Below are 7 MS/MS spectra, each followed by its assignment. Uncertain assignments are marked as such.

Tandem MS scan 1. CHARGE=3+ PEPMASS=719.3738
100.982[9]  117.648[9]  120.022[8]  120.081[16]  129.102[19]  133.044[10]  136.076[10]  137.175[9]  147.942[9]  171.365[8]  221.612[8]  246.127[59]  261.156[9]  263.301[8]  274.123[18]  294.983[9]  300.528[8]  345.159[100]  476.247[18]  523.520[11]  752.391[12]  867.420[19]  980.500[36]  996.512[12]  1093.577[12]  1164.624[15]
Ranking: unidentified

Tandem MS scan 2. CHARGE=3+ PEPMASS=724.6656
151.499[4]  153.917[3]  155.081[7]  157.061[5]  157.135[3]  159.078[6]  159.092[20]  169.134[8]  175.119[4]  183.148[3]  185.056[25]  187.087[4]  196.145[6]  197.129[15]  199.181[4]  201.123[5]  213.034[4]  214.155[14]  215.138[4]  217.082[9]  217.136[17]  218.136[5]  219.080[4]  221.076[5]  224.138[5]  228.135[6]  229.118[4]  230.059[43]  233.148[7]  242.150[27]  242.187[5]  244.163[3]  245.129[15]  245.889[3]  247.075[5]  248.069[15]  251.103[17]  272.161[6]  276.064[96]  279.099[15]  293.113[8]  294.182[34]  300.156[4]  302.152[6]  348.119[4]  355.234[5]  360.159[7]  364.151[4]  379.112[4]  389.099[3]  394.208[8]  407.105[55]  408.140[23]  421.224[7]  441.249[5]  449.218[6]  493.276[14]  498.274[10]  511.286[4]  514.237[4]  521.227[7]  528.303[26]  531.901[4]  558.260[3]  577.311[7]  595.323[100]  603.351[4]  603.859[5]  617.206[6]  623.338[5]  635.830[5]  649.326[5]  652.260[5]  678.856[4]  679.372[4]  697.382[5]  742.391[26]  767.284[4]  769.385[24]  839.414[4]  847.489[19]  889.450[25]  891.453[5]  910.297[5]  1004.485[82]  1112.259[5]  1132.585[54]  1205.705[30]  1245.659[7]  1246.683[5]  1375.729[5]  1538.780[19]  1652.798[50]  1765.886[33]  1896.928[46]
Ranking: not identified

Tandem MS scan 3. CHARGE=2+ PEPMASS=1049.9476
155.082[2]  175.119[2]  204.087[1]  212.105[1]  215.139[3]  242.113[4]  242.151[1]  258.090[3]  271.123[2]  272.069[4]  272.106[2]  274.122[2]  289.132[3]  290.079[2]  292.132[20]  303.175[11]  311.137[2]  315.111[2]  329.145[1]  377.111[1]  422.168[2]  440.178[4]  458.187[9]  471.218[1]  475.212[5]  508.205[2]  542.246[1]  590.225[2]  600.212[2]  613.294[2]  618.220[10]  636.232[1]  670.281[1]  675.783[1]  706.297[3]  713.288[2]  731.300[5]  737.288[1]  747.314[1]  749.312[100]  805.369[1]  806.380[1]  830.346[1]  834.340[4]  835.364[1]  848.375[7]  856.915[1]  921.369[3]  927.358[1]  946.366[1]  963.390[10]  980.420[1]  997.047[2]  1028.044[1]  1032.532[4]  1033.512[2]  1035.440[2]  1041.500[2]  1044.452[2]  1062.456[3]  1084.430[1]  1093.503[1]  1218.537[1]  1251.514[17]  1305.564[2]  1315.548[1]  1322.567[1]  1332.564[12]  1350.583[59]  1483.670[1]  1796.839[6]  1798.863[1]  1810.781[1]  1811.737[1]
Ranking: none found

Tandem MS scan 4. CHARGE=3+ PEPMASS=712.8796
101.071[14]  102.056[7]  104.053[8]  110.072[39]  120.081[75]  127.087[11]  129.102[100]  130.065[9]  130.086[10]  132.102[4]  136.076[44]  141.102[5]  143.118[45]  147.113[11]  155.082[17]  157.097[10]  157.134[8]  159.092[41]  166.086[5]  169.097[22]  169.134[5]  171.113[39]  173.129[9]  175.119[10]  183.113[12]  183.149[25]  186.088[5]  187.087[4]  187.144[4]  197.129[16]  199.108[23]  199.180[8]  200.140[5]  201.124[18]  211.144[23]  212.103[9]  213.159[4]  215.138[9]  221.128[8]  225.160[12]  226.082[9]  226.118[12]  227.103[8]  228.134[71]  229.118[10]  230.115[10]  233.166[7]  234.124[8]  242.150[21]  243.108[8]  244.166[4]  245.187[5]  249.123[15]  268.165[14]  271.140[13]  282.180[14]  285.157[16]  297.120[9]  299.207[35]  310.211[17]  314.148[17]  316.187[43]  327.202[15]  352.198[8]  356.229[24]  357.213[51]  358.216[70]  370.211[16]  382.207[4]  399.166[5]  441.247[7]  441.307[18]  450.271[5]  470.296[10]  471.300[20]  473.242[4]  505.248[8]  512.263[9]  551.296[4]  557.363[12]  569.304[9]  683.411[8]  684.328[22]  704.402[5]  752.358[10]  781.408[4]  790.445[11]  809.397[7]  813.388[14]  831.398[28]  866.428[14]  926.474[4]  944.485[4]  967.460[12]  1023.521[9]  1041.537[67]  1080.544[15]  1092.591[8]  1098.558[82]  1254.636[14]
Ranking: no peptide assigned

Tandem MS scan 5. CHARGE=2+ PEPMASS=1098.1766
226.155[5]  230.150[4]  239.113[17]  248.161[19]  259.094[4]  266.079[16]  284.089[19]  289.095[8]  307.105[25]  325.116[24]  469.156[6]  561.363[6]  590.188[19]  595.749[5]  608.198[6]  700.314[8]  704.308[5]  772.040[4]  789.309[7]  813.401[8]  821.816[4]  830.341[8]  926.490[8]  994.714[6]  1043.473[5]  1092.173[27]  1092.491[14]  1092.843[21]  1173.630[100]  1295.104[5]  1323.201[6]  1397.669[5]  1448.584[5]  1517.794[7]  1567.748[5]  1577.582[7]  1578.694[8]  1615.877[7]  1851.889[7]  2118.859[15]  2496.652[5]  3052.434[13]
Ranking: none found

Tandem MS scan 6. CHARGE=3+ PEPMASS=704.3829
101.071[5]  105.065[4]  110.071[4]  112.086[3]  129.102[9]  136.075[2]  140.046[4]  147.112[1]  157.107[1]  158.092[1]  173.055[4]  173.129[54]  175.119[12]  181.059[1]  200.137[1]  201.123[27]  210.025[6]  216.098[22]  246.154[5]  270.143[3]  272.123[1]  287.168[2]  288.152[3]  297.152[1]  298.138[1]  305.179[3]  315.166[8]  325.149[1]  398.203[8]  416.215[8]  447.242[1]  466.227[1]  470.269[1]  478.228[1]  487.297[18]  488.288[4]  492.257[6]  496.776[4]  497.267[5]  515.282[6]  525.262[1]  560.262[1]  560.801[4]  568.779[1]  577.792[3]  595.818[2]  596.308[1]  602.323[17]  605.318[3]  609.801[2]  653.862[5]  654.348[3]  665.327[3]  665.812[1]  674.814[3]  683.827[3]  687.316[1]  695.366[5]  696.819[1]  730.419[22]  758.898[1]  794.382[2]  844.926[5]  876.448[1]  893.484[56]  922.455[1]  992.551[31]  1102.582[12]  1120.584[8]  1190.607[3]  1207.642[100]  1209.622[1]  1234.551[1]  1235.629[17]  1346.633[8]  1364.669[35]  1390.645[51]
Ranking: no confident match

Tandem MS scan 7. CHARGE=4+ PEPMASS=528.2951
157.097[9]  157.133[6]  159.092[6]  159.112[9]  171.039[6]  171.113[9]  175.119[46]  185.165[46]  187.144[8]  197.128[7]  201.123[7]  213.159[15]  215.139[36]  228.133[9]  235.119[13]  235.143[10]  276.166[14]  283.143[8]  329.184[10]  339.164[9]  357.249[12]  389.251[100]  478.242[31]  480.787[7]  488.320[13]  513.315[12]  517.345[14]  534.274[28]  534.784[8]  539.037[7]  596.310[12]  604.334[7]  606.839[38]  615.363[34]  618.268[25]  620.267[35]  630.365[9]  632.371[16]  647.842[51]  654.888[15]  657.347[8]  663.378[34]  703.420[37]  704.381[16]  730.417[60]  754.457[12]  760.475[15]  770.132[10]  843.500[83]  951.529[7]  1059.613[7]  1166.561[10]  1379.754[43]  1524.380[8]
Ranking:
#1 IGGAC(cam)VFPHIGGIAGSVITRK (90%)
What each peak is: y14++ at 703.420, y13++ at 654.888, y7 at 760.475, y4 at 517.345, b12 at 1166.561, b2 at 171.113, b3 at 228.133

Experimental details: Species of origin: Nematostella vectensis. Proteolysis was carried out with trypsin. Recorded on Q Exactive. The peak lists were processed by MaxQuant, which moves fragments of known charge to their 1+ m/z.